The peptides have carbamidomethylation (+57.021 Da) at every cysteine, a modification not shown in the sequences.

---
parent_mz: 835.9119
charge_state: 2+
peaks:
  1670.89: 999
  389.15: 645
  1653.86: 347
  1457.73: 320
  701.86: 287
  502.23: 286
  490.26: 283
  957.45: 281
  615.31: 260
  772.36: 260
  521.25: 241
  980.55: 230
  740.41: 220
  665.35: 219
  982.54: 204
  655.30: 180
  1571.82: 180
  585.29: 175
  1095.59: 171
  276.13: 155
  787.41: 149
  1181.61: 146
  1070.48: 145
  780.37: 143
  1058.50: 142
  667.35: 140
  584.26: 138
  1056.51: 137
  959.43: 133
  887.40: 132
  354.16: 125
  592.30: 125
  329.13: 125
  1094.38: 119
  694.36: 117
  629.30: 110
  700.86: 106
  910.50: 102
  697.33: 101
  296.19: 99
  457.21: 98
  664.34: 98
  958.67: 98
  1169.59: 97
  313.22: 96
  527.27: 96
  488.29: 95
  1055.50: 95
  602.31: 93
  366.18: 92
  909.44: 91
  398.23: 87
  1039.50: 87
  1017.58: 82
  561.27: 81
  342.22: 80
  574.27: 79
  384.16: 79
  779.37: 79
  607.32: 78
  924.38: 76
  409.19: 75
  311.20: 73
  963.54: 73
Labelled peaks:
- 521.25: y4
- 772.36: y6
- 957.45: y8
- 1056.51: y9
- 1169.59: y10
- 585.29: y10++
- 779.37: y13++
- 389.15: b3
- 502.23: b4
- 615.31: b5
Rank 1: ICDLLVANNHFAHF
Est. probability: 99%
Not ruled out: none in contention
Theoretical neutral mass: 1669.8035 Da
Precursor mass error: +3.4 ppm
Protein: Inter-alpha-trypsin inhibitor heavy chain H1 (ITIH1, P19827)
Location: 267-280
Organism: Homo sapiens
Neutral mass: 1669.809 Da
Stretches of unproven order: C2-D3, A7-N8, N9-H10, F11-F14

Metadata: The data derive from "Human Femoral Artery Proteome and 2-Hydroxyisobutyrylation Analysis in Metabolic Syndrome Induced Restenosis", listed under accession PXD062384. Species sampled: Homo sapiens. For digestion, trypsin was used. MS used: timsTOF Pro. Processing: isotope clusters collapsed and converted to charge 1; other peaks left as measured.